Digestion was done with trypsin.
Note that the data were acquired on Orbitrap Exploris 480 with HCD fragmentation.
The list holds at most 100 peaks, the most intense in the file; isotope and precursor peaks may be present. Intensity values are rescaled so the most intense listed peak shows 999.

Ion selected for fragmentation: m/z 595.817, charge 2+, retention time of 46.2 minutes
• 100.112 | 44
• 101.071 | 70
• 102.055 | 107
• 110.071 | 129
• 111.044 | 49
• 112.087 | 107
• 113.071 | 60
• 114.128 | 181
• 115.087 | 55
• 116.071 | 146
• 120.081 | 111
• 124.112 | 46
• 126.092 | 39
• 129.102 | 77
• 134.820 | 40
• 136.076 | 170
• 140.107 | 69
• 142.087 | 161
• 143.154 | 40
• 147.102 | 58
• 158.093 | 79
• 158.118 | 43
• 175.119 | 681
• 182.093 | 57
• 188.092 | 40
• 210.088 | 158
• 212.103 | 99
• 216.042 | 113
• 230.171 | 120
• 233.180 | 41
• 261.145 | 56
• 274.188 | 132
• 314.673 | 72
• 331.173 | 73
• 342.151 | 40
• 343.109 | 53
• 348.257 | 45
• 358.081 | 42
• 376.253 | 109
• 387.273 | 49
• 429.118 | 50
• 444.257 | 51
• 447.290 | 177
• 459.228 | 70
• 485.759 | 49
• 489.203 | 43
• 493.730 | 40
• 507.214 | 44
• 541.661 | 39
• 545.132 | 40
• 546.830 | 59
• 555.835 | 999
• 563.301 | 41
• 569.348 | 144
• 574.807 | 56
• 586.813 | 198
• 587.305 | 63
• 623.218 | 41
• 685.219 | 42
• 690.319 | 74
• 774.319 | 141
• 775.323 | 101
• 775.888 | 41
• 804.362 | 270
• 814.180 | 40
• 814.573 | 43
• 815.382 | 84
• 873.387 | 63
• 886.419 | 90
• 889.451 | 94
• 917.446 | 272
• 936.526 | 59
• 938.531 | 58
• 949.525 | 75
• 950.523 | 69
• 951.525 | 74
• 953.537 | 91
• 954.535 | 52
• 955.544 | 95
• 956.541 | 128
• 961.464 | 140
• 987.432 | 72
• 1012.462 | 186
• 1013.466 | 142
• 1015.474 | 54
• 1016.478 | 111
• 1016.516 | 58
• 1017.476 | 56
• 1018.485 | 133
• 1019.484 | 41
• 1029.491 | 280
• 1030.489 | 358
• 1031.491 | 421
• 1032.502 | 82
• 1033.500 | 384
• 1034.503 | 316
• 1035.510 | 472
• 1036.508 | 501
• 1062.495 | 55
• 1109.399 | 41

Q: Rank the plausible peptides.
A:
1. [TMTpro]-AAY[Phospho]NLVR, 99%

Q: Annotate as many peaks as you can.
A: y1 175.12; b5 917.45; b4 804.36; prec-H2O++ 586.81; b2 447.29; imm(Y) 136.08; y2 274.19; imm(Y(ph)) 216.04; b1 376.25; imm(R-NH3) 112.09; a5 889.45; y6 815.38; y1-NH3 158.09; b3 690.32; prec-NH3++ 587.31; prec-H3PO4++ 546.83; b6 1016.52; int(AY[Phospho]N) 429.12; y3 387.27; a1 348.26

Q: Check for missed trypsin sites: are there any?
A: No missed sites.

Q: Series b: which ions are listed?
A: b1, b2, b3, b4, b5 and b6.